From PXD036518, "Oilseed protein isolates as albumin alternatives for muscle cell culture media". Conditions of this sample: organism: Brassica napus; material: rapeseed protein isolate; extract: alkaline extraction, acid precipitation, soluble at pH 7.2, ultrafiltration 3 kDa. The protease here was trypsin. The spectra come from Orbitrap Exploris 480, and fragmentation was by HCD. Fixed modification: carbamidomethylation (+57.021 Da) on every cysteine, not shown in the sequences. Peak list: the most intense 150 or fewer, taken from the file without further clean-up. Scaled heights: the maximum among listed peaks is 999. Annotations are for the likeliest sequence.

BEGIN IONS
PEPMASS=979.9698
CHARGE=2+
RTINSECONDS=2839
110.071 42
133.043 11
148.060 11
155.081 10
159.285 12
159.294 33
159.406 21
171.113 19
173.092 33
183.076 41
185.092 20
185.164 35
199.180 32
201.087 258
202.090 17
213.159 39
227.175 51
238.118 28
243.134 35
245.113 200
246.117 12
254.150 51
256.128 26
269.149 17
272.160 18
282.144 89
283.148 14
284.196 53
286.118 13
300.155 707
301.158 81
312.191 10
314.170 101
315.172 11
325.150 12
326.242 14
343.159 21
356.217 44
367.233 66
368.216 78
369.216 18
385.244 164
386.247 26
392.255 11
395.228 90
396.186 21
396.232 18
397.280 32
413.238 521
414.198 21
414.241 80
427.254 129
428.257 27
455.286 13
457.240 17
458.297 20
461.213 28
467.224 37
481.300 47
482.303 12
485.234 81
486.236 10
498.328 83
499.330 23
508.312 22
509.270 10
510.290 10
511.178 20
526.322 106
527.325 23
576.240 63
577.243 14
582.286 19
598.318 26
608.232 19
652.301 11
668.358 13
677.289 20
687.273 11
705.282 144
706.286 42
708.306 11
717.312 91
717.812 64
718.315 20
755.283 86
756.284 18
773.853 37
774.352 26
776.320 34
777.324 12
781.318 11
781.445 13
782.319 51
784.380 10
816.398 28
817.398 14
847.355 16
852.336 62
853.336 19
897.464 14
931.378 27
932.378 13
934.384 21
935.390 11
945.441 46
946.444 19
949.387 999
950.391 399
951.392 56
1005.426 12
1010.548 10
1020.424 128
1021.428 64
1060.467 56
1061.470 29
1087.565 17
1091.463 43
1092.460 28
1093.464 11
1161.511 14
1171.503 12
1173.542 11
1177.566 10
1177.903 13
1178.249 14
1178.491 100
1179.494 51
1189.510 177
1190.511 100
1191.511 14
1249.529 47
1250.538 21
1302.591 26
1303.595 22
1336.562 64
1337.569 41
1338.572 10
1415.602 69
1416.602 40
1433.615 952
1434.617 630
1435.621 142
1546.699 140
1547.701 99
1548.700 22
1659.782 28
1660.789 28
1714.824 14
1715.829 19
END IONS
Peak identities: y1 +E 148.060; y2 +P 245.113; y6 755.283; y7 +P 852.336; y8 +P 949.387; y9 +A 1020.424; y10 +A 1091.463; y11 +S 1178.491; y12 +A 1249.529; y13 +S 1336.562; y14 +P 1433.615; y14++ 717.312; y15 +L 1546.699; y15++ 773.853; y16 +I 1659.782; b2 +EA 201.087; b3 +V 300.155; b4 +I 413.238; b5 +L 526.322; b8 +PSA 781.445; b11 +SAA 1010.548; b17 1714.824; y8-H2O 931.378; y14-H2O 1415.602; y14-H2O++ 708.306; b2-H2O 183.076; b3-H2O 282.144; b4-H2O 395.228; b5-H2O 508.312; a2 173.092; a3 272.160; a4 385.244; a5 498.328; AV internal 171.113; PS internal 185.092; VI-CO internal 185.164; IL-CO internal 199.180; VI internal 213.159; IL internal 227.175; PSA-H2O internal 238.118; PSA internal 256.128; AVI internal 284.196; VIL internal 326.242; PSAS internal 343.159; AVIL internal 397.280; PSASA internal 414.198; PPHE internal 461.213; PSASAA internal 485.234; HEDE internal 511.178; PPHED internal 576.240; PHEDE internal 608.232; PPHEDE internal 705.282; immonium H 110.071; b2 isotope 202.090; y2 isotope 246.117; b3-H2O isotope 283.148; b3 isotope 301.158; a4 isotope 386.247; b4-H2O isotope 396.232; b4 isotope 414.241; PSASAA internal isotope 486.236; a5 isotope 499.330; b5 isotope 527.325; PPHED internal isotope 577.243; PPHEDE internal isotope 706.286; y14++ isotope 717.812; y14++ 2nd isotope 718.315; y6 isotope 756.284; y15++ isotope 774.352; y7 isotope 853.336; y8-H2O isotope 932.378; y8 isotope 950.391; y8 2nd isotope 951.392; y9 isotope 1021.428; y10 isotope 1092.460; y10 2nd isotope 1093.464; y11 isotope 1179.494; y12 isotope 1250.538; y13 isotope 1337.569; y13 2nd isotope 1338.572; y14-H2O isotope 1416.602; y14 isotope 1434.617; y14 2nd isotope 1435.621; y15 isotope 1547.701; y15 2nd isotope 1548.700; y16 isotope 1660.789; b17 isotope 1715.829
Proposed sequence: EAVILPSASAAPPHEDEPE
Est. probability: 99%
Could also be: none
Modified residues: none; Elemental formula: C85H131N21O32; Calculated mass: 1957.9269 Da; Matched intensity: 82%; Bonds covered: 14 of 18; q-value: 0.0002; Taxon: Brassica napus